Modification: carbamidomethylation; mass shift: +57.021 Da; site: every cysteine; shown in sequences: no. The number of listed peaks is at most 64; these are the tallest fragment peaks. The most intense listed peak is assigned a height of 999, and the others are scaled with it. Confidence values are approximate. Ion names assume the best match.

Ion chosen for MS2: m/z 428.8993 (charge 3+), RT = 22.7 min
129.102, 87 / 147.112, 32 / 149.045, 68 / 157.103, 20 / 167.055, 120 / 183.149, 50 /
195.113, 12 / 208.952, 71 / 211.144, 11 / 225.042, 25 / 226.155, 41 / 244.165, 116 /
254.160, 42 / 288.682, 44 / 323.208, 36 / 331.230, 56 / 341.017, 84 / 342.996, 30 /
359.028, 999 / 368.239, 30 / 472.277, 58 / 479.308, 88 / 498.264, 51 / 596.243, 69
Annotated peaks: 129.102 y1-H2O+; 147.112 y1+; 226.155 y2-H2O+; 244.165 y2+; 254.160 b2+; 288.682 b5++; 323.208 int(PPK); 472.277 b10-H3PO4++; 479.308 b4+; 498.264 y6-H3PO4+; 596.243 y6+
Top hit: RPPKPLGGGT[Phospho]PK, confident, 99%
Elemental formula: C54H94N17O17P | Precursor error: +0.7 ppm | Share of listed intensity explained: 30% | Protein: Sister chromatid cohesion protein PDS5 homolog B (PDS5B, Q9NTI5) | Protein's organism: Homo sapiens

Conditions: Organism: Homo sapiens. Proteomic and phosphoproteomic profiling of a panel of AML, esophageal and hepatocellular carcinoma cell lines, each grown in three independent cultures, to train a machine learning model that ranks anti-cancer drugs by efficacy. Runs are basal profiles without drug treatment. The sample: material: cancer cell line. Protease for the digest: trypsin. The instrument was Q Exactive Plus.